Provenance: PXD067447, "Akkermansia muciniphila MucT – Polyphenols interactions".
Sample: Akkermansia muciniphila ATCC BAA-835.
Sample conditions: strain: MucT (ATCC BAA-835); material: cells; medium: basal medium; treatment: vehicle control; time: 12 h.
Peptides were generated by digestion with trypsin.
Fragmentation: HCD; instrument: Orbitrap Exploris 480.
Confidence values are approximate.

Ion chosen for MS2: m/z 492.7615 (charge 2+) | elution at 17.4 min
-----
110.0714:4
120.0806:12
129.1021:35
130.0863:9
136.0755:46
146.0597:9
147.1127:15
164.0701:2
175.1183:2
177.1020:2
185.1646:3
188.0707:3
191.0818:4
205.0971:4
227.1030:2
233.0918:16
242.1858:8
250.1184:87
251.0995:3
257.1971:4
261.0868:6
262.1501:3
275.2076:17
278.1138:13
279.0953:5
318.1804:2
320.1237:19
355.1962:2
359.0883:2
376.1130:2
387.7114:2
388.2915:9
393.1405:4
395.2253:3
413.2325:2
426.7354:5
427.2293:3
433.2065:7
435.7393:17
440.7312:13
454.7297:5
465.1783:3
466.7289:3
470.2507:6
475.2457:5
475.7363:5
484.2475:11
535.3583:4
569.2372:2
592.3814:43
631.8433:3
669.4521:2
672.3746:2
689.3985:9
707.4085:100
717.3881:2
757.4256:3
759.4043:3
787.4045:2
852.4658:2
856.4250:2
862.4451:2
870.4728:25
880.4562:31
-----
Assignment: NYDGFLKK
How sure: 99%
Mods: none | Elemental formula: C46H69N11O13 | Calculated monoisotopic mass: 983.5076 Da | Error: +0.8 ppm | Bonds covered: 7 of 7 | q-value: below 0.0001 | From protein: Protein translocase subunit SecY (secY, B2UQN0) | Taxon: Akkermansia muciniphila | Order taken from the database: none
Annotation: 120.08: immonium F | 129.10: y1-H2O | 130.09: y1-NH3 | 136.08: immonium Y | 147.11: y1 | 177.10: int(GF-CO) | 205.10: int(GF) | 242.19: int(LK) | 250.12: a2 | 257.20: y2-H2O | 261.09: b2-NH3 | 275.21: y2 | 278.11: b2 | 279.10: int(YD) | 318.18: int(GFL) | 320.12: int(DGF) | 376.11: b3-NH3 | 388.29: y3 | 393.14: b3 | 426.74: y7-H2O²⁺ | 427.23: y7-NH3²⁺ | 433.21: int(DGFL) | 435.74: y7²⁺ | 484.25: prec-NH3²⁺ | 535.36: y4 | 592.38: y5 | 689.40: y6-H2O | 707.41: y6 | 852.47: y7-H2O | 870.47: y7